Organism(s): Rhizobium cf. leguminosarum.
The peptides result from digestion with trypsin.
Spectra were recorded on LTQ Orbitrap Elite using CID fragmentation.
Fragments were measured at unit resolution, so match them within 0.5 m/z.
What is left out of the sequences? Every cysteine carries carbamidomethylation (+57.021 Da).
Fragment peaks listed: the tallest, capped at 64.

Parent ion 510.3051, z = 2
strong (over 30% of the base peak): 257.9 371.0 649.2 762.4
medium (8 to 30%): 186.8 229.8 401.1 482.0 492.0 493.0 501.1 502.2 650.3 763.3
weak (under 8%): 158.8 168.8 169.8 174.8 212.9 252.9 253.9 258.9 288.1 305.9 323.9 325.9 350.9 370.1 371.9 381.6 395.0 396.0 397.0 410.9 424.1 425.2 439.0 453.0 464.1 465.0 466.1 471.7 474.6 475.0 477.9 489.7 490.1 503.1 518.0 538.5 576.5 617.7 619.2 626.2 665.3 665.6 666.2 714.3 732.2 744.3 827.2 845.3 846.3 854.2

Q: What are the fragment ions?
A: {"174.8": "y1", "288.1": "y2", "401.1": "y3", "502.2": "y4", "649.2": "y5", "762.4": "y6", "381.6": "y6++", "474.6": "y7++", "257.9": "b2", "371.0": "b3", "518.0": "b4", "619.2": "b5", "732.2": "b6", "845.3": "b7", "744.3": "y6-H2O", "714.3": "b6-H2O", "229.8": "a2", "490.1": "a4", "501.1": "p-H2O++", "371.9": "b3 iso1", "503.1": "y4 iso1", "650.3": "y5 iso1", "763.3": "y6 iso1", "846.3": "b7 iso1"}

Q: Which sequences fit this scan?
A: AWLFTILR
Match probability: 0.99

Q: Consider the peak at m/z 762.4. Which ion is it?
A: m/z 762.4, ion y6, the last 6 residues (LFTILR), charge 1+.

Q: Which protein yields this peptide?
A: RNA polymerase sigma factor (rpoZ, Q9AE28, Rhizobium leguminosarum), residues 60 to 67 (shared; other genes: 4).

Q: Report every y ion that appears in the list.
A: y1, y2, y3, y4, y5, y6 and y7.